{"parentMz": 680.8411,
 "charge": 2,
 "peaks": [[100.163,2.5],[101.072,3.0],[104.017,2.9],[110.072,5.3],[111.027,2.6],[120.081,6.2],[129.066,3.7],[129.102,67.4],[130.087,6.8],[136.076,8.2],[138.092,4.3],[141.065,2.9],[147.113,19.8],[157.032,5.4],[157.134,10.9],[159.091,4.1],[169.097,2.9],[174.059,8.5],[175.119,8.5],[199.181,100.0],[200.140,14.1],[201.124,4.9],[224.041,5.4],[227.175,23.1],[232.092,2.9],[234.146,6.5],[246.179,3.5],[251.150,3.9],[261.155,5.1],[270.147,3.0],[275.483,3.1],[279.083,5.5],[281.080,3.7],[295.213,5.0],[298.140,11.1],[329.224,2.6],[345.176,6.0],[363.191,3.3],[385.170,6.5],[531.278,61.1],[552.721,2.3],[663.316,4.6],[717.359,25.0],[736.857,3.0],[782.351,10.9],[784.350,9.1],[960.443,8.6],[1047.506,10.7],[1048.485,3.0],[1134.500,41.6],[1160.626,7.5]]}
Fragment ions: 147.113 is y1, 234.146 is y2, 363.191 is y3, 531.278 is y5, 717.359 is y6, 960.443 is y9, 1134.500 is y11, 227.175 is b2, 129.102 is y1-H2O, 130.087 is y1-NH3, 345.176 is y3-H2O, 199.181 is a2, 101.072 is internal GA-CO, 129.066 is internal GA, 169.097 is internal PA, 201.124 is internal IS, 232.092 is internal SSG, 298.140 is internal PAE, 385.170 is internal PAES, 159.091 is immonium W
Top candidate: IISSGADWPAESK - 99%
Modified residues: none
Formula: C60H93N15O21
Precursor error: +0.4 ppm
Explained intensity: 70%
From protein: Uncharacterized acyl--CoA ligase YhfT (yhfT, O07619)
Location: 257-269
Protein's organism: Bacillus subtilis

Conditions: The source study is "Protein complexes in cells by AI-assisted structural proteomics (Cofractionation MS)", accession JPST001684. Biological source: Bacillus subtilis subsp. subtilis str. 168. Enzyme used for proteolysis: trypsin. Instrument | Q Exactive.